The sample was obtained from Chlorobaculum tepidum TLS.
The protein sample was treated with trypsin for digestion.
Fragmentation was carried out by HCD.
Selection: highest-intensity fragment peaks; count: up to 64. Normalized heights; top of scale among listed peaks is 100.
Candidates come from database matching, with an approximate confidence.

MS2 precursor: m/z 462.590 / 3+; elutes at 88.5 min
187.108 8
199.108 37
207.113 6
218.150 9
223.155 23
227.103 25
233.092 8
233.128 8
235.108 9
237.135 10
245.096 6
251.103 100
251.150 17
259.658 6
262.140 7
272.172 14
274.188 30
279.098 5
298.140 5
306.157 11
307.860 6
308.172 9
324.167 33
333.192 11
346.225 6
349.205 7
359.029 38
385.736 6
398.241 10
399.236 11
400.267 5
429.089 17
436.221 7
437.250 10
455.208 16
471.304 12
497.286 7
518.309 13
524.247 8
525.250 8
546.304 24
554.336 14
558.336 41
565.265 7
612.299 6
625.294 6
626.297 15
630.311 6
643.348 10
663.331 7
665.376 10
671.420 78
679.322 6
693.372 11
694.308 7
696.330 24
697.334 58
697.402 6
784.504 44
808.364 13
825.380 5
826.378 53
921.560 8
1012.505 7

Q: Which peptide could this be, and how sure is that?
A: DYSVHILSAKPR (near certain)

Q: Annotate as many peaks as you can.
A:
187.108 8 ?
199.108 37 ?
207.113 6 ?
218.150 9 ?
223.155 23 ?
227.103 25 ?
233.092 8 ?
233.128 8 ?
235.108 9 ?
237.135 10 ?
245.096 6 ?
251.103 100 a(2)
251.150 17 ?
259.658 6 ?
262.140 7 ?
272.172 14 y(2)
274.188 30 ?
279.098 5 b(2)
298.140 5 ?
306.157 11 int SVH-H2O
307.860 6 ?
308.172 9 ?
324.167 33 int SVH
333.192 11 ?
346.225 6 ?
349.205 7 ?
359.029 38 ?
385.736 6 ?
398.241 10 ?
399.236 11 ?
400.267 5 y(3)
429.089 17 ?
436.221 7 ?
437.250 10 int SVHI
455.208 16 ?
471.304 12 y(4)
497.286 7 ?
518.309 13 ?
524.247 8 ?
525.250 8 ?
546.304 24 ?
554.336 14 y(10)++
558.336 41 y(5)
565.265 7 ?
612.299 6 ?
625.294 6 ?
626.297 15 ?
630.311 6 ?
643.348 10 ?
663.331 7 ?
665.376 10 ?
671.420 78 y(6)
679.322 6 ?
693.372 11 ?
694.308 7 ?
696.330 24 ?
697.334 58 b(6)-H2O
697.402 6 ?
784.504 44 y(7)
808.364 13 ?
825.380 5 ?
826.378 53 ?
921.560 8 y(8)
1012.505 7 ?
Looks chimeric with: LREFFEEM(ox)AAK, charge 3, m/z 462.90; its peaks: 218.150 (y(2)) | 399.236 (b(3)) | 436.221 (y(4)) | 546.304 (b(4)) | 565.265 (y(5)) | 693.372 (b(5)) | 694.308 (y(6))